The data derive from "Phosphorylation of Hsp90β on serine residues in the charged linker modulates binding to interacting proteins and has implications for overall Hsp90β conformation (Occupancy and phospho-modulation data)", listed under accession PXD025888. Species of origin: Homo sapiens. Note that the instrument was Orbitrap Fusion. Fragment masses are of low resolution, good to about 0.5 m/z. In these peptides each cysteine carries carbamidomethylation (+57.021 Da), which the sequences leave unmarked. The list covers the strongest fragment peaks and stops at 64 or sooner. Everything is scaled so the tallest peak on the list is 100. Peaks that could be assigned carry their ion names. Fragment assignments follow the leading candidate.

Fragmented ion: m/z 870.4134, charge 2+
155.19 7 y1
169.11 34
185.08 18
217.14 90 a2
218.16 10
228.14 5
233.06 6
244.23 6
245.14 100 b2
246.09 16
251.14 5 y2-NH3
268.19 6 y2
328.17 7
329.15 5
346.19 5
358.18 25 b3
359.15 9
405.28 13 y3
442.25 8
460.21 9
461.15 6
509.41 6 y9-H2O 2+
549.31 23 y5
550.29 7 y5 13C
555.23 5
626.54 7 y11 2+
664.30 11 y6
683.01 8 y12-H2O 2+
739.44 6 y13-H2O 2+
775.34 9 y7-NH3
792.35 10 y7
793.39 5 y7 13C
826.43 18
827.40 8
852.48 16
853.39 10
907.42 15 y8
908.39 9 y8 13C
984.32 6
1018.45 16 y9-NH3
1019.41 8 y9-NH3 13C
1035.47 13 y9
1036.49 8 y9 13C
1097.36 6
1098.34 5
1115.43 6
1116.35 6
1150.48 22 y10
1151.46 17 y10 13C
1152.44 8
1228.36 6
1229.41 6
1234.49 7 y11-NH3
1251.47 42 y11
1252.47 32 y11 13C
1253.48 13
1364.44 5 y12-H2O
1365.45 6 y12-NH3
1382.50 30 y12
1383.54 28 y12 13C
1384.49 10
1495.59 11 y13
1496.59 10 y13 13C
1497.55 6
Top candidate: IMIMTDQDQDGSHIK[+8.0142]
Estimated probability: 0.99
Competing matches: none found
PTMs: a heavy SILAC label on K15
Molecular formula: C65[13C]6H118N18[15N]2O26S2
Theoretical neutral mass: 1738.8110 Da
Intensity explained: 69%
Measured neutral mass: 1738.812 Da
Residues the ladder does not order: I1-M2, G11-S12